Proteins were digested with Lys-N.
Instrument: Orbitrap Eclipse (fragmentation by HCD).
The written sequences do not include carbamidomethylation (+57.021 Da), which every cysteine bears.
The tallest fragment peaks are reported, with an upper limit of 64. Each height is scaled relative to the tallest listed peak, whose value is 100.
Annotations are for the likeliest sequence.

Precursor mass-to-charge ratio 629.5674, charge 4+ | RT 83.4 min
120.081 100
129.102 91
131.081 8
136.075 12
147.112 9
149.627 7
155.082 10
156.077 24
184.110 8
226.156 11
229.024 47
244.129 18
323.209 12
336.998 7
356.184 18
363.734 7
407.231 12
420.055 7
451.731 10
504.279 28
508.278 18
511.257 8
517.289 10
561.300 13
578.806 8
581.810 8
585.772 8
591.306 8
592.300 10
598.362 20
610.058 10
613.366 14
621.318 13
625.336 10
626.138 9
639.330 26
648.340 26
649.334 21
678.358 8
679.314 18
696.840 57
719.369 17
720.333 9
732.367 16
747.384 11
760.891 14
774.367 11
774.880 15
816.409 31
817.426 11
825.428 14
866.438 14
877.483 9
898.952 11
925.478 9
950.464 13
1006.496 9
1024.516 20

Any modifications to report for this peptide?
No reportable modification.

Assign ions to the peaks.
407.23 [y3 +PKY]; 504.28 [y4 +P]; 561.30 [y5 +G]; 648.34 [y6 +S]; 719.37 [y7 +A]; 866.44 [y8 +F]; 1024.52 [y10 +GT]; 451.73 [b8^2]; 508.28 [b9^2 +L]; 581.81 [b10^2 +F]; 639.33 [b11^2 +D]; 696.84 [b12^2 +D]; 774.88 [b14^2 +VG]; 898.95 [b16^2 +TF]; 1006.50 [b19^2 +ASG]; 244.13 [y4-17^2]; 950.46 [y9-17]; 816.41 [b15-18^2]; 155.08 [int(GP)]; 226.16 [int(PK)]; 323.21 [int(PPK)]; 120.08 [Imm-F]; 136.08 [Imm-Y]

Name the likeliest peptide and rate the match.
#1 KSSRSQLDLFDDVGTFASGPPKY (0.99)

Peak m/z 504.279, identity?
m/z 504.279 is identified as y4, representing the last 4 residues (PPKY), charge 1+.

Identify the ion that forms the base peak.
Ion Imm-F is the peak at m/z 120.081: the immonium ion of phenylalanine.

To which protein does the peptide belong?
ADP-ribosylation factor GTPase-activating protein 2 (ARFGAP2, Q8N6H7), residues 336 to 358.